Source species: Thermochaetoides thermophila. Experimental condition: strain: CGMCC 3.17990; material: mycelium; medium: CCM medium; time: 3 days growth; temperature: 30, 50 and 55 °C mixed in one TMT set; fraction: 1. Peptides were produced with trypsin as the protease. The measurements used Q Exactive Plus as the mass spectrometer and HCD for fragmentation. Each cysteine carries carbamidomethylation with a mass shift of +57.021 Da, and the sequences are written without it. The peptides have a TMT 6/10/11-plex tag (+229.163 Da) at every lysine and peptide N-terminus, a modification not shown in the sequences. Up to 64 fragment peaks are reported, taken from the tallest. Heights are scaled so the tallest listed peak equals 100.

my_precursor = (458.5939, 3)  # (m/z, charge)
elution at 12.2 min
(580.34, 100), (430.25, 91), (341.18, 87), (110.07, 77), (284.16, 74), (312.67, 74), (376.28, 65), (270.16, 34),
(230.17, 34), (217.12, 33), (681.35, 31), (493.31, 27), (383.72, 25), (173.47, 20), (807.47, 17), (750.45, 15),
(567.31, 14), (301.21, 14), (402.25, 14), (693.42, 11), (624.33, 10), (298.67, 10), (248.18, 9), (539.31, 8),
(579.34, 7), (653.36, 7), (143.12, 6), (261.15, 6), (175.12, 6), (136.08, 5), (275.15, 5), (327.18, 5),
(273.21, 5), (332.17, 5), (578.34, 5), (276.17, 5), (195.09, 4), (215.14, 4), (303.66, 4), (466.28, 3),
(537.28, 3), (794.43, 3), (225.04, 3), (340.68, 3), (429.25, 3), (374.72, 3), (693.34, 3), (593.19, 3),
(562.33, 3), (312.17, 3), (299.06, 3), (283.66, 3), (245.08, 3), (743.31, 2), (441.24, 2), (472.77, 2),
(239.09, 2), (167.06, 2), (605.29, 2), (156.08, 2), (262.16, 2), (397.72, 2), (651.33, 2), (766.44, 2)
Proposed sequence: AAAHTMADK
Match probability: 0.75
Next best: none
Neutral mass: 1372.760 Da
What each peak is:
(580.34, 100) <b(4)+>, (430.25, 91) <unknown>, (341.18, 87) <unknown>, (110.07, 77) <immonium H>, (284.16, 74) <unknown>, (312.67, 74) <unknown>, (376.28, 65) <y(1)+>, (270.16, 34) <unknown>,
(230.17, 34) <cleaved tag>, (217.12, 33) <unknown>, (681.35, 31) <unknown>, (493.31, 27) <unknown>, (383.72, 25) <unknown>, (173.47, 20) <unknown>, (807.47, 17) <unknown>, (750.45, 15) <unknown>,
(567.31, 14) <unknown>, (301.21, 14) <b(1)+>, (402.25, 14) <unknown>, (693.42, 11) <unknown>, (624.33, 10) <unknown>, (298.67, 10) <unknown>, (248.18, 9) <unknown>, (539.31, 8) <unknown>,
(579.34, 7) <unknown>, (653.36, 7) <unknown>, (143.12, 6) <unknown>, (261.15, 6) <unknown>, (175.12, 6) <unknown>, (136.08, 5) <unknown>, (275.15, 5) <unknown>, (327.18, 5) <unknown>,
(273.21, 5) <a(1)+>, (332.17, 5) <unknown>, (578.34, 5) <unknown>, (276.17, 5) <unknown>, (195.09, 4) <unknown>, (215.14, 4) <unknown>, (303.66, 4) <unknown>, (466.28, 3) <unknown>,
(537.28, 3) <y(8)++>, (794.43, 3) <y(5)+>, (225.04, 3) <unknown>, (340.68, 3) <unknown>, (429.25, 3) <unknown>, (374.72, 3) <unknown>, (693.34, 3) <unknown>, (593.19, 3) <unknown>,
(562.33, 3) <unknown>, (312.17, 3) <unknown>, (299.06, 3) <unknown>, (283.66, 3) <unknown>, (245.08, 3) <unknown>, (743.31, 2) <unknown>, (441.24, 2) <unknown>, (472.77, 2) <unknown>,
(239.09, 2) <unknown>, (167.06, 2) <unknown>, (605.29, 2) <unknown>, (156.08, 2) <unknown>, (262.16, 2) <unknown>, (397.72, 2) <y(5)++>, (651.33, 2) <unknown>, (766.44, 2) <unknown>